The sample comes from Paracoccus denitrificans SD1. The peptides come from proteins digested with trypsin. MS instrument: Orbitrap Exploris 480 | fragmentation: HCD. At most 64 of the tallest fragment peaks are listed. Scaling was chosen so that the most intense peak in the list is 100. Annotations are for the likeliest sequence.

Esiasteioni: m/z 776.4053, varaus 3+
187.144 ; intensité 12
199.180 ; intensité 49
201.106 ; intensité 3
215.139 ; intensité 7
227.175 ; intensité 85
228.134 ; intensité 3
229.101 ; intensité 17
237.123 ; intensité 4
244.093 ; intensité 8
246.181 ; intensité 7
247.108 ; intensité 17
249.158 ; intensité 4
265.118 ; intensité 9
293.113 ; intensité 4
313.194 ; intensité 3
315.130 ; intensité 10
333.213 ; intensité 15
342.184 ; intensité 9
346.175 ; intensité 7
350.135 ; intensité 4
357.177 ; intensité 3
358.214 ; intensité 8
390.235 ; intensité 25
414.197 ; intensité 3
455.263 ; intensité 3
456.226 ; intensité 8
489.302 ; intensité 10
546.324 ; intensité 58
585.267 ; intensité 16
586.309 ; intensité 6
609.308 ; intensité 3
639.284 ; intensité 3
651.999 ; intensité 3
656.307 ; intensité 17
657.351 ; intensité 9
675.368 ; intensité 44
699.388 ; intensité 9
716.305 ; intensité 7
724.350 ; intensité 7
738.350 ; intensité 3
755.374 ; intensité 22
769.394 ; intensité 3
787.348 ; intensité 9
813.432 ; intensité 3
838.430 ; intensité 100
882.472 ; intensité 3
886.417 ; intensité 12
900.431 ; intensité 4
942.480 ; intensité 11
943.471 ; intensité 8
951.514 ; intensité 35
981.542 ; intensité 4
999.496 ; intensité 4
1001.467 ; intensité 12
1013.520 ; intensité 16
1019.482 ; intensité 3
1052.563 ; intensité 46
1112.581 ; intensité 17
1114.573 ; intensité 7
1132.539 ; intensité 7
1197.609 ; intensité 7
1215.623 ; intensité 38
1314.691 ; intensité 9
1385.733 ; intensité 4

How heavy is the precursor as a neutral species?
Computed: 2326.194 Da. Method: (m/z − 1.00728) × 3.

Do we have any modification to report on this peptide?
None.

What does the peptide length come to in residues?
Residues: 21.

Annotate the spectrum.
187.144: internal TL-CO
199.180: a2
201.106: internal MP-CO
215.139: internal TL
227.175: b2
228.134: internal IN
229.101: internal MP
237.123: internal YT-CO
244.093: internal NE
246.181: y2
247.108: internal YT-H2O
265.118: internal YT
293.113: internal YE
315.130: internal NEA
333.213: y3
342.184: internal LMP
350.135: internal YEG
357.177: internal INE
358.214: b3
390.235: y4
414.197: internal NEAV
455.263: b4
456.226: internal PMIN
489.302: y5
546.324: y6
585.267: internal PMINE
586.309: b5
656.307: internal PMINEA
657.351: y7-H2O
675.368: y7
699.388: b6
813.432: b7
838.430: y8
942.480: b8
951.514: y9
1013.520: b9
1052.563: y10
1112.581: b10
1197.609: y11-H2O
1215.623: y11
1314.691: y12
1385.733: y13

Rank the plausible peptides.
ILMPMINEAVYTLYEGVGSVK, 0.99